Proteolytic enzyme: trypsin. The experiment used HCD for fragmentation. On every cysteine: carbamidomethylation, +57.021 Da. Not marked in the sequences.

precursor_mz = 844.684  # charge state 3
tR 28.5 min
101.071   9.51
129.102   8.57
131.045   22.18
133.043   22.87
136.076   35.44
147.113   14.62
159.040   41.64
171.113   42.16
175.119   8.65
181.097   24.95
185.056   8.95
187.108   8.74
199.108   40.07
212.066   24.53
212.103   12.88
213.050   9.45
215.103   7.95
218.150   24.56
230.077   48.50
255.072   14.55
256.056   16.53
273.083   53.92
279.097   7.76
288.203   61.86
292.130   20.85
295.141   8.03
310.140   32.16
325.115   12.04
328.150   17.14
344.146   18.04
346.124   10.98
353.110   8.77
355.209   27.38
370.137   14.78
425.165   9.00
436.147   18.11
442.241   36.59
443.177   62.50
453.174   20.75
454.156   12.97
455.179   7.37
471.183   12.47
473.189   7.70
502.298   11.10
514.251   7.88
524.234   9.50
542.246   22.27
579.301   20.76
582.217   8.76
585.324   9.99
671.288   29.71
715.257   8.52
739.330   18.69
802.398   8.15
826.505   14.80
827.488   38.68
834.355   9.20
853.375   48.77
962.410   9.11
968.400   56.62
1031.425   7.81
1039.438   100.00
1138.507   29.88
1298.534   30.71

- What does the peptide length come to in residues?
  Residue count: 21.

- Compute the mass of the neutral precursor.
  2531.030 Da; that is (m/z − 1.00728) times 3.

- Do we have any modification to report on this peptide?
  Yes, modified as follows: carbamylation on the N-terminus.

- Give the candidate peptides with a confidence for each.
  (carb)-DNPTEDVEYQCVADNCHSHAK (99%)

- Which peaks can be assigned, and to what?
  Imm-Q at 101.071; y1-H2O at 129.102; a1 at 131.045; Imm-C(cam) at 133.043; Imm-Y at 136.076; y1 at 147.113; b1 at 159.040; int VA at 171.113; int PT-H2O at 181.097; int DV-CO at 187.108; int PT at 199.108; int NP at 212.103; int DV at 215.103; y2 at 218.150; int DN at 230.077; b2-H2O at 255.072; b2-NH3 at 256.056; b2 at 273.083; int YQ at 292.130; int PTE-H2O at 310.140; int PTE at 328.150; int EDV at 344.146; int TED at 346.124; b3-NH3 at 353.110; y3 at 355.209; b3 at 370.137; y4 at 442.241; int PTED at 443.177; b4-H2O at 453.174; b4-NH3 at 454.156; b4 at 471.183; int EDVE at 473.189; int PTEDV at 542.246; y5 at 579.301; b5-H2O at 582.217; int PTEDVE at 671.288; b6 at 715.257; y6 at 739.330; y7 at 853.375; y8 at 968.400; y17^2 at 1031.425; y9 at 1039.438; y10 at 1138.507; y11 at 1298.534

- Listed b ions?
  b1, b2, b3, b4 and b6.

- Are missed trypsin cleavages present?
  Missed cleavages: none.

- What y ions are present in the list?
  y1, y2, y3, y4, y5, y6, y7, y8, y9, y10, y11 and y17.